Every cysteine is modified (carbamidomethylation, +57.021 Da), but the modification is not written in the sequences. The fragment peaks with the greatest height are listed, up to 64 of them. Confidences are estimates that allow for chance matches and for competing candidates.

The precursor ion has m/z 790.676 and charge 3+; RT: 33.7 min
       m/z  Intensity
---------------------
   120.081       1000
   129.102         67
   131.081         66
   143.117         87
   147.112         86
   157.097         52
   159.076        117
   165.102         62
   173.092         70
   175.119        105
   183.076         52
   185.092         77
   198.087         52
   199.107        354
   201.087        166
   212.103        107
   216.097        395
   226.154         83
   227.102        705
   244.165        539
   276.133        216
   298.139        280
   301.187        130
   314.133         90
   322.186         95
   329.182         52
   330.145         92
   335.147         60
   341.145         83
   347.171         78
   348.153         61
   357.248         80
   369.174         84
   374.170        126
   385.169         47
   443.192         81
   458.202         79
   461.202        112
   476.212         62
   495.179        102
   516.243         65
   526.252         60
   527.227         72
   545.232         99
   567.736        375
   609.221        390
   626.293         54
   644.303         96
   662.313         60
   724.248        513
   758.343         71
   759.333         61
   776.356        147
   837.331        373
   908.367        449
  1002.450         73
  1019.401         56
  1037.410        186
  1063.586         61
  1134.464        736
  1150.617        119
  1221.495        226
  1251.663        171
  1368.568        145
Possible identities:
#1 EAFQSVNPEFSPEALDNCCR: 0.99
PTMs: only the fixed ones; Formula: C99H148N28O36S2; Calculated monoisotopic mass: 2369.0052 Da; Share of listed intensity explained: 80%; Protein: Sodium/nucleoside cotransporter 1 (SLC28A1, O00337); Location: 621-640; Taxon: Homo sapiens
Marked peaks: imm F 120.081 | y(9) 1134.464 | int(PE) 227.102 | y(5) 724.248 | y(7) 908.367 | int(QS) 216.097 | y(4) 609.221 | y(9)(2+) 567.736 | y(6) 837.331 | int(PE-CO) 199.107 | int(PEA) 298.139 | y(10) 1221.495 | int(FQ) 276.133 | y(8) 1037.410 | b(2) 201.087 | b(7) 776.356 | y(11) 1368.568 | int(PEF) 374.170 | int(PEFS) 461.202 | int(NP) 212.103 | y(1) 175.119 | y(3) 495.179 | b(5)-H2O 545.232 | b(6)-H2O 644.303 | b(3)-H2O 330.145 | int(SPE) 314.133 | int(NPE) 341.145 | b(4)-H2O 458.202 | int(AFQ) 347.171 | int(SP) 185.092 | b(9) 1002.450 | b(7)-H2O 758.343 | a(2) 173.092 | b(4) 476.212 | b(3) 348.153 | b(7)-NH3 759.333 | b(6) 662.313 | y(2) 335.147 | int(PEALD) 526.252 | y(8)-H2O 1019.401 | int(SP-CO) 157.097 | b(2)-H2O 183.076 | int(QS-H2O) 198.087 | int(SPEA) 385.169

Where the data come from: The sample comes from Homo sapiens. Fragmented using HCD.